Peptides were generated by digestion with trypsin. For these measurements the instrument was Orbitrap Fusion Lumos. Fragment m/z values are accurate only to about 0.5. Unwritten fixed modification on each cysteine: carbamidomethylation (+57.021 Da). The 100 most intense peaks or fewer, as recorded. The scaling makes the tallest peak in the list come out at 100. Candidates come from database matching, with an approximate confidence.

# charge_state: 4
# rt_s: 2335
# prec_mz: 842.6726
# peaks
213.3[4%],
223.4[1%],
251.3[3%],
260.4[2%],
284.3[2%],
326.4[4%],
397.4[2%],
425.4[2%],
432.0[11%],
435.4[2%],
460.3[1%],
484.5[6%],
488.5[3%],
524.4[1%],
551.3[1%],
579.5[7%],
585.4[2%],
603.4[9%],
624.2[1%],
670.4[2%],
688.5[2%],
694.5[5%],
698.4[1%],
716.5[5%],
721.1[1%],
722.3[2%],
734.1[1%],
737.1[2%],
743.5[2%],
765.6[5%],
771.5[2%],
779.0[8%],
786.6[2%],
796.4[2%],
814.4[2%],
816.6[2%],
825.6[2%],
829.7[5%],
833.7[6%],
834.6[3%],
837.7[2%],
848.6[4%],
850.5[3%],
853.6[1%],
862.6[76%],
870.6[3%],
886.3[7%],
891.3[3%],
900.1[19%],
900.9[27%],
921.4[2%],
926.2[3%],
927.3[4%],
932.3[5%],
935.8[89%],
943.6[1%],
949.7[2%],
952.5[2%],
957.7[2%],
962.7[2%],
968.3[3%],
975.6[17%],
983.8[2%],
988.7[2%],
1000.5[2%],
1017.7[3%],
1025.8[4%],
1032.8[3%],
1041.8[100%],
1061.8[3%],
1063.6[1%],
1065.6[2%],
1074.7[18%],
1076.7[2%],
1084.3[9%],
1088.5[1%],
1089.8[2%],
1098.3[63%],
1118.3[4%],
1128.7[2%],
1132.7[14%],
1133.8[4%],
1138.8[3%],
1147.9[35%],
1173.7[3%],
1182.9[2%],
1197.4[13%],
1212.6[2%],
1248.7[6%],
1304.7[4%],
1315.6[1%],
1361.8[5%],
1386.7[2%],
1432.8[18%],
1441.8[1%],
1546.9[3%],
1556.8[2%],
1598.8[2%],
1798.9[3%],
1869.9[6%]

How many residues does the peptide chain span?
Residue count: 31.

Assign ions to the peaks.
579.5  y5
694.5  y6
765.6  y7
862.6  y8
432.0  y8^2
975.6  y9
488.5  y9^2
1074.7  y10
1173.7  y11
484.5  b4
870.6  b8
1017.7  b9
1132.7  b10
1304.7  b12
779.0  b14^2
1798.9  b16
900.1  b16^2
1869.9  b17
935.8  b17^2
1041.8  b19^2
1098.3  b20^2
1147.9  b21^2
1197.4  b22^2
1138.8  b21-18^2
1133.8  b10 iso1

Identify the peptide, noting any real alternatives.
1) RIVDGETVFDGDHDEIAPDLVVIPADGFDLK (prob. 99%)

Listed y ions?
y5, y6, y7, y8, y9, y10 and y11.

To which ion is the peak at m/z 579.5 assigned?
The ion at m/z 579.5 is y5, corresponding to the last 5 residues (GFDLK), charge 1+.

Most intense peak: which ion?
m/z 1041.8 is b19^2: the first 19 residues (RIVDGETVFDGDHDEIAPD), charge 2+.